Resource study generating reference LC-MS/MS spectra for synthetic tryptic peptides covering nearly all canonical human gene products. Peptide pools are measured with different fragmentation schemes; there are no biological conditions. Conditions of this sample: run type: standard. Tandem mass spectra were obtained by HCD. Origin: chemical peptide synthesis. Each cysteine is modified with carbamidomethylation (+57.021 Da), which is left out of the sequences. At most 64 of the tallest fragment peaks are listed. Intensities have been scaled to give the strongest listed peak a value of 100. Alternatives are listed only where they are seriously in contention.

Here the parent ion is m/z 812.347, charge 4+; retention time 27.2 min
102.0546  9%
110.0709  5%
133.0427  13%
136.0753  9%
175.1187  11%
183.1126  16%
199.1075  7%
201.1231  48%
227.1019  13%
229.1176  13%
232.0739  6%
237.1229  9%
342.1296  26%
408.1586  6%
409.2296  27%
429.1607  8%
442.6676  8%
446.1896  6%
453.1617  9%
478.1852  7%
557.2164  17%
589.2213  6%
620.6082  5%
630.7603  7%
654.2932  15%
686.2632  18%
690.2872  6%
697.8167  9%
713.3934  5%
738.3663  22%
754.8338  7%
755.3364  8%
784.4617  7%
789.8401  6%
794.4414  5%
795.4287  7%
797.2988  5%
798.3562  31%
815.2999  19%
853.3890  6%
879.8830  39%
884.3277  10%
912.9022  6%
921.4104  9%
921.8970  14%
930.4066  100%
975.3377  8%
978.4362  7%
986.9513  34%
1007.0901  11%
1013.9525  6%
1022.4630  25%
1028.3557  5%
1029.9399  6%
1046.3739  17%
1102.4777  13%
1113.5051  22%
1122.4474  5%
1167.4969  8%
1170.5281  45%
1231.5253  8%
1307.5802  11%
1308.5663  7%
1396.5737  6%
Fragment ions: 175.1187 = y1 +R, 409.2296 = y3 +PH, 738.3663 = y6 +SNQ, 853.3890 = y7 +D, 1113.5051 = y9 +PY, 1170.5281 = y10 +G, 1307.5802 = y11 +H, 654.2932 = y11^2, 697.8167 = y12^2 +S, 754.8338 = y13^2 +N, 798.3562 = y14^2 +S, 879.8830 = y15^2 +Y, 930.4066 = y16^2 +T, 620.6082 = y16^3, 986.9513 = y17^2 +I, 1022.4630 = y18^2 +A, 1102.4777 = y19^2 +C, 1231.5253 = y21^2 +EE, 1396.5737 = y24^2 +DSQ, 229.1176 = b2 +EV, 789.8401 = y14-17^2, 921.4104 = y16-18^2, 921.8970 = y16-17^2, 978.4362 = y17-17^2, 1013.9525 = y18-17^2, 102.0546 = a1, 201.1231 = a2, 199.1075 = internal PE-28, 227.1019 = internal PE, 232.0739 = internal CA, 342.1296 = internal PED, 429.1607 = internal PEDS, 557.2164 = internal PEDSQ, 686.2632 = internal PEDSQE, 110.0709 = imm H, 133.0427 = imm C(cam), 136.0753 = imm Y, 755.3364 = y13^2 M+1
Rank 1: EVPEDSQEECAITYSNSHGPYDSNQPHR
Match confidence: very high
Modifications: only the fixed ones
Elemental formula: C134H196N40O53S
Monoisotopic mass: 3245.3592 Da
Neutral mass: 3245.359 Da
Order not shown by the fragments: E1-V2, P3-E4, D5-Q7, P20-Y21, S23-Q25, P26-H27